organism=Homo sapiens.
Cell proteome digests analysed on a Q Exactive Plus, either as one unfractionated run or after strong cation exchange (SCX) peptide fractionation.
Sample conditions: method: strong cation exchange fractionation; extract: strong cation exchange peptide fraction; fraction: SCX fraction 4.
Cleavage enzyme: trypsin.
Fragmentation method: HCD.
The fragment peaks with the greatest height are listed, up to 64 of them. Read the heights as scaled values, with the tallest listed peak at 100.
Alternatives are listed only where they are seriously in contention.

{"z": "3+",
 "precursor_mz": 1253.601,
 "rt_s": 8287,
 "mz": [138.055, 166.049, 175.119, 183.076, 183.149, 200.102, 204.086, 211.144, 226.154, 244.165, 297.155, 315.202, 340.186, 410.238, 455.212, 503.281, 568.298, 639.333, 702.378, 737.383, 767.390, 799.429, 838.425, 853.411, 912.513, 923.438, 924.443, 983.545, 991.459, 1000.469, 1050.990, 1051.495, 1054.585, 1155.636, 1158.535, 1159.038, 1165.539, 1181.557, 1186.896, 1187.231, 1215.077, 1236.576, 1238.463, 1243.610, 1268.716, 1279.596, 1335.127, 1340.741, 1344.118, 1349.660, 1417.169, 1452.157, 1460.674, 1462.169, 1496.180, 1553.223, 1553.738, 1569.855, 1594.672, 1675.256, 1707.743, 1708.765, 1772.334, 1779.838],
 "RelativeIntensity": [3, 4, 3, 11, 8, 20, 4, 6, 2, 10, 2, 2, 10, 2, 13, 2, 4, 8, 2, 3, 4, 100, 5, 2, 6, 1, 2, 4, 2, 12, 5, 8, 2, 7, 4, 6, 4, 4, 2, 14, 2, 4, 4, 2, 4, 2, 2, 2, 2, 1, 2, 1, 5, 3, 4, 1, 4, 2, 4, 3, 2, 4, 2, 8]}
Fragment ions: 183.076 = b2-NH3, 200.102 = b2, 226.154 = y2-H2O, 244.165 = y2, 297.155 = b3, 315.202 = y3, 340.186 = internal-PLE, 410.238 = b4, 455.212 = internal-PLED, 503.281 = y5, 568.298 = internal-PLEDL, 639.333 = internal-PLEDLA, 737.383 = y7, 767.390 = b7, 838.425 = b8, 923.438 = y9, 924.443 = y9 iso1, 991.459 = y20-H2O++, 1000.469 = y20++, 1050.990 = y21++, 1051.495 = y11, 1158.535 = y23++, 1159.038 = y23++ iso1, 1165.539 = y12, 1186.896 = y34+++, 1187.231 = y34+++ iso1, 1215.077 = y24++, 1236.576 = y13, 1279.596 = y25++, 1335.127 = y26-NH3++, 1349.660 = y14, 1417.169 = y27++, 1452.157 = y28-NH3++, 1460.674 = y28++, 1496.180 = y29++, 1779.838 = y34++
Top hit: AQPLEDLASFQELSQTPGHTEELANGAADSFTSAPK isolated at M+1 - 90%
Mods: none; Calculated monoisotopic mass: 3756.7755 Da; Explained intensity: 49%; Cleavages seen: 20 of 35; Protein: Proliferation marker protein Ki-67 (MKI67, P46013); Location: 2912-2947